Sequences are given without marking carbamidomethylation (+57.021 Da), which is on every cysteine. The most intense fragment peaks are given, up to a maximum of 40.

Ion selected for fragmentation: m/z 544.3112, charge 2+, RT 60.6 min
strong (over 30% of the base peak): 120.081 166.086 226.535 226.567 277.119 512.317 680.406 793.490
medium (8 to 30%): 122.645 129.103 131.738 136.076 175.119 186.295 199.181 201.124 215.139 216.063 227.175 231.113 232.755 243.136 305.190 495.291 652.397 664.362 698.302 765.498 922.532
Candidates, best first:
  KLVGNPALEF (99%)
Modifications: none; Measured neutral mass: 1086.608 Da; Cleavage: one end was not made by the enzyme; Order not shown by the fragments: K1-N5
Marked peaks:
m/z 120.081: F immonium
m/z 166.086: y1
m/z 277.119: y2-18
m/z 305.190: b6^2
m/z 495.291: b5-17
m/z 512.317: b5
m/z 680.406: b7
m/z 765.498: a8
m/z 793.490: b8
m/z 922.532: b9

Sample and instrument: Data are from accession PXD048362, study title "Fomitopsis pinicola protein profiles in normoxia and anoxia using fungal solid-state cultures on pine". Source organism: Fomitopsis pinicola. The proteins had been digested by trypsin. MS/MS acquired on Orbitrap Exploris 480.